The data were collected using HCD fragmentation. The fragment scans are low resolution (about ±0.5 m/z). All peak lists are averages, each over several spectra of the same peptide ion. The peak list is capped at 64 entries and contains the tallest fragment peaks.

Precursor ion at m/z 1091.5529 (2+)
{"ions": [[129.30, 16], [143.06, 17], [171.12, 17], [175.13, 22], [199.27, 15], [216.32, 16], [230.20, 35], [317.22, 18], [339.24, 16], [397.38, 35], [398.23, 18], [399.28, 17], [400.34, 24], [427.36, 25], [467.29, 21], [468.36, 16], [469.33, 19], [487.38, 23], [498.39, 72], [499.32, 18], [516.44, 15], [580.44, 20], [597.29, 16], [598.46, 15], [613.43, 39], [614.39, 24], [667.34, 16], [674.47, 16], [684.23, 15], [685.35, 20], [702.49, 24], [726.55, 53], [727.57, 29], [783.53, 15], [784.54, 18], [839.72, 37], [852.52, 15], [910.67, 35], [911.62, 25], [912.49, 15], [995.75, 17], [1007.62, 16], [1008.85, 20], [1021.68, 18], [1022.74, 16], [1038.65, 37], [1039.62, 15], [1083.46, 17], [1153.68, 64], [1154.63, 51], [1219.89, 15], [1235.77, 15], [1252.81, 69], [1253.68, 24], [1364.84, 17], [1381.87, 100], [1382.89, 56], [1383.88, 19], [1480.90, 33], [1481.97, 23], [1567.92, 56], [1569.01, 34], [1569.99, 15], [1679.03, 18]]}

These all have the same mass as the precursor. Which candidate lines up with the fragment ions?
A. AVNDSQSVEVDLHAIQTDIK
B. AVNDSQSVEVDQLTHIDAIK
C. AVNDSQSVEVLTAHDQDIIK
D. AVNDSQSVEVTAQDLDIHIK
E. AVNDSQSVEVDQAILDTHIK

Option E: AVNDSQSVEVDQAILDTHIK.

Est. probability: 99%
Annotated peaks:
* 129.30 = y1-H2O
* 171.12 = b2
* 397.38 = y3
* 400.34 = b4
* 469.33 = b5-H2O
* 487.38 = b5
* 498.39 = y4
* 499.32 = y4+i
* 597.29 = b6-H2O
* 613.43 = y5
* 674.47 = a7
* 685.35 = b7-NH3
* 702.49 = b7
* 726.55 = y6
* 727.57 = y6+i
* 783.53 = b8-H2O
* 784.54 = b8-NH3 or y14^2
* 839.72 = y7
* 910.67 = y8
* 911.62 = y8+i
* 1021.68 = y9-NH3
* 1038.65 = y9
* 1039.62 = y9+i
* 1153.68 = y10
* 1154.63 = y10+i
* 1235.77 = y11-NH3
* 1252.81 = y11
* 1253.68 = y11+i
* 1364.84 = y12-NH3
* 1381.87 = y12
* 1382.89 = y12+i
* 1480.90 = y13
* 1481.97 = y13+i
* 1567.92 = y14
* 1569.01 = y14+i
* 1679.03 = y15-NH3